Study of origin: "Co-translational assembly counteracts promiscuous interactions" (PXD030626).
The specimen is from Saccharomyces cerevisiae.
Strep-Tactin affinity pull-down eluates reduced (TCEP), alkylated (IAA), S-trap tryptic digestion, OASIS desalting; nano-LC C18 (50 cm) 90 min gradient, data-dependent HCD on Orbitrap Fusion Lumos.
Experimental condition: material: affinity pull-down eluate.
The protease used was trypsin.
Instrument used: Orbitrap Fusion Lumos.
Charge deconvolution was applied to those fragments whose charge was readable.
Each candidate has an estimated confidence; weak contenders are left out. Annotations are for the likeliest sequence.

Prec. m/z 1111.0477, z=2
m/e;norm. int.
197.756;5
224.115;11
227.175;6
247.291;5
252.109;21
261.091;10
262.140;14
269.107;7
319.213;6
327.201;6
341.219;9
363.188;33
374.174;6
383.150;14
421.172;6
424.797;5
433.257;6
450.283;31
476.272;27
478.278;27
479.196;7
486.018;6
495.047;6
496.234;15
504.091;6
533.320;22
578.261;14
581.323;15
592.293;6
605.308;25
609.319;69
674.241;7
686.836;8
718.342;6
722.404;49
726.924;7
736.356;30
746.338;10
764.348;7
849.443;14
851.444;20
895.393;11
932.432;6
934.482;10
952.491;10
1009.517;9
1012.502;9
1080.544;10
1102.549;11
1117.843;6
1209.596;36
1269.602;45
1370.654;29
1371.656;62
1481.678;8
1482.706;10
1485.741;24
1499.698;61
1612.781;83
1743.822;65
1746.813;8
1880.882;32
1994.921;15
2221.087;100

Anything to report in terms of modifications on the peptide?
No, none to report.

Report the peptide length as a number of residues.
19 residues in total.

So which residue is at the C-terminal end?
K, that is, lysine.

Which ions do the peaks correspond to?
262.14,y2 +DK
363.19,y3 +T
476.27,y4 +L
736.36,y6 +ME
849.44,y7 +I
1012.50,y8 +Y
1269.60,y11 +GAE
1370.65,y12 +T
1499.70,y13 +E
1612.78,y14 +I
1743.82,y15 +M
1880.88,y16 +H
1994.92,y17 +N
227.18,b2 +IL
341.22,b3 +N
478.28,b4 +H
609.32,b5 +M
722.40,b6 +I
851.44,b7 +E
952.49,b8 +T
1009.52,b9 +G
1080.54,b10 +A
1209.60,b11 +E
686.84,b12^2 +Y
1485.74,b13 +I
718.34,y6-18
1481.68,y13-18
932.43,y16-17^2
592.29,b5-17
934.48,b8-18
450.28,a4
581.32,a5
2221.09,prec
224.12,int(NH-28)
252.11,int(NH)
261.09,int(ME)
269.11,int(HM)
374.17,int(MIE)
383.15,int(NHM)
421.17,int(GAEY)
496.23,int(LNHM)

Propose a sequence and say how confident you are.
ILNHMIETGAEYIMELTDK
Est. probability: 0.99
Lower-ranked matches: none in contention

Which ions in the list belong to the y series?
y2, y3, y4, y6, y7, y8, y11, y12, y13, y14, y15, y16 and y17.

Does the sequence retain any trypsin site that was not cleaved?
The peptide contains none.